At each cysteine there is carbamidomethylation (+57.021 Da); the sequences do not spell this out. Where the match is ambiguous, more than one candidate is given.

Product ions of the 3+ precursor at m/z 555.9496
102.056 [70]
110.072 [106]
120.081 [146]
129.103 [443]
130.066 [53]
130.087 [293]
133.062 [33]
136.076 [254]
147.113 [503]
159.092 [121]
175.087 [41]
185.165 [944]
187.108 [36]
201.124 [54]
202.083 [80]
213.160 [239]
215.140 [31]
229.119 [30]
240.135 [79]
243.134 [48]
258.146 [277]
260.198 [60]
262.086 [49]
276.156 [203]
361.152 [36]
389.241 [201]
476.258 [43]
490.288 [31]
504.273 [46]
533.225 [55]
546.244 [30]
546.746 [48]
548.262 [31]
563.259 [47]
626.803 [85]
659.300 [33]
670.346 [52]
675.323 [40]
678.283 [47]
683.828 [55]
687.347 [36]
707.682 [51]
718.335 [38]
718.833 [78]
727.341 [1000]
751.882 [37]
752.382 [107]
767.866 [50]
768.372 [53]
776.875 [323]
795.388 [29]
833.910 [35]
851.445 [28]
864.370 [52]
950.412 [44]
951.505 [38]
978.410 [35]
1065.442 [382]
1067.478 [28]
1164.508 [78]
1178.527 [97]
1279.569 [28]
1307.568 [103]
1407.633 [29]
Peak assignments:
147.113,y1+ +K
276.156,y2+ +E
389.241,y3+ +I
504.273,y4+ +D
795.388,y6+ +YQ
626.803,y9++ +WDR
683.828,y10++ +N
727.341,y11++ +S
776.875,y12++ +V
213.160,b2+ +IV
129.103,y1-H2O+
130.087,y1-NH3+
258.146,y2-H2O+
718.335,y11-H2O++
718.833,y11-NH3++
767.866,y12-H2O++
185.165,a2+
187.108,int(VS)
201.124,int(DI-CO)
202.083,int(SN)
215.140,int(IE-CO)
229.119,int(DI)
243.134,int(IE)
563.259,int(DRYQ)
102.056,imm E
136.076,imm Y
159.092,imm W
768.372,y12-H2O++ M+1
Proposed peptides:
1. IVSNWDRYQDIEK (99%)
Mods: none | Calculated monoisotopic mass: 1664.8158 Da | Error: +6.7 ppm | Source protein: Cell death regulator Aven (AVEN, Q9NQS1) | Position in protein: 114-126 | Protein's organism: Homo sapiens | Measured neutral mass: 1664.827 Da

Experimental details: The biological source of the sample is Homo sapiens. The sample: method: Q Exactive, LC-MS/MS. The proteins were cleaved with trypsin. Fragmented using HCD.